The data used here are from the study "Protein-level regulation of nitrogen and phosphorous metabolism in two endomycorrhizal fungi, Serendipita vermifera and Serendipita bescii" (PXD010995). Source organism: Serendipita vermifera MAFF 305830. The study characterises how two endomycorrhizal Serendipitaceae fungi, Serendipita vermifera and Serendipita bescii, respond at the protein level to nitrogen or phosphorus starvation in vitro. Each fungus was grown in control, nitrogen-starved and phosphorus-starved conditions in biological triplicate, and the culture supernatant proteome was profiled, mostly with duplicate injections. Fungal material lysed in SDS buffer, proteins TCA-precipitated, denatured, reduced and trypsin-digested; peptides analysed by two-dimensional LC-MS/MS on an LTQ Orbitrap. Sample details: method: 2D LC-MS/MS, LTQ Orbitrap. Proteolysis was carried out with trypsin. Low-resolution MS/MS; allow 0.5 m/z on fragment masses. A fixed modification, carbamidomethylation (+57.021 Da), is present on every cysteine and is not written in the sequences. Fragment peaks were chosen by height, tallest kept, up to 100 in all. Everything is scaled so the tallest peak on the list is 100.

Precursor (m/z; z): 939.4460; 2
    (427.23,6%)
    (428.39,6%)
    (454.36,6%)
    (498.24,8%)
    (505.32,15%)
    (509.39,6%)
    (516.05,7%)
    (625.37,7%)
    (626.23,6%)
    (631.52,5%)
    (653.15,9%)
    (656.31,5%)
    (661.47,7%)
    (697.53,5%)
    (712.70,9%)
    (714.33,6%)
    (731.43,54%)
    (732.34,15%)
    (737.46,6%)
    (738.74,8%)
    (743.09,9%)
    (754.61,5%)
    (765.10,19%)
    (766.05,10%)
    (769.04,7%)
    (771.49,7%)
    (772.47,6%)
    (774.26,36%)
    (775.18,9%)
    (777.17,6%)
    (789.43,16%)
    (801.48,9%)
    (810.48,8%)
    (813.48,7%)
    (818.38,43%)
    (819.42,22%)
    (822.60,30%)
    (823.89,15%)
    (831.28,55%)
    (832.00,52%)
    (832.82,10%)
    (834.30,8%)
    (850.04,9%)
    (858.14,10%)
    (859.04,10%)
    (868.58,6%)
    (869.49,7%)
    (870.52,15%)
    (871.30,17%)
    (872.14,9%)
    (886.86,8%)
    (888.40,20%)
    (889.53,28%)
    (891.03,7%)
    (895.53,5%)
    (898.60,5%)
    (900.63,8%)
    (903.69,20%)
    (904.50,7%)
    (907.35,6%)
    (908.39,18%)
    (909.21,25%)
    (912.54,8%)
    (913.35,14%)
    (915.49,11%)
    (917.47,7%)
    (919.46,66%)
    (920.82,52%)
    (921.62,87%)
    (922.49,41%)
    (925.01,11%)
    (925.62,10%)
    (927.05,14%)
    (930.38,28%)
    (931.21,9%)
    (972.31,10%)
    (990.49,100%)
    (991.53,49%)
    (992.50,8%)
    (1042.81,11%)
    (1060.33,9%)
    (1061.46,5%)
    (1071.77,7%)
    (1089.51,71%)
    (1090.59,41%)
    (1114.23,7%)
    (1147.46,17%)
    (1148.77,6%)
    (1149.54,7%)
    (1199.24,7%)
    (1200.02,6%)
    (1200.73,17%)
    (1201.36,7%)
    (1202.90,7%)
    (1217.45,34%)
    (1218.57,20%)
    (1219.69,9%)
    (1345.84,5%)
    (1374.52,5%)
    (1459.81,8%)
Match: TDDSNKQVATSPESSGVR 99%
PTMs: none; Calculated monoisotopic mass: 1876.8763 Da; Precursor mass error: +0.6 ppm; Cleavages seen: 10 of 17; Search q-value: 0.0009; From protein: SHSP domain-containing protein (M408DRAFT_328427, A0A0C3BCY0); Neutral mass: 1876.877 Da; Order not fixed by the main ion series: T1-D2, D3-S4, P12-E13, S14-R18
Fragment matches: 505.32 y5; 516.05 b5-NH3; 714.33 y7-NH3; 731.43 y7; 732.34 y7 13C; 774.26 y15 2+ or b15 2+; 789.43 b7; 818.38 y8; 819.42 y8 13C; 831.28 y16 2+; 871.30 b8-NH3; 872.14 b8-NH3 13C; 888.40 b8; 919.46 y9; 930.38 p-H2O 2+; 990.49 y10; 991.53 y10 13C; 1089.51 y11; 1090.59 y11 13C; 1147.46 b11; 1217.45 y12; 1218.57 y12 13C; 1345.84 y13; 1459.81 y14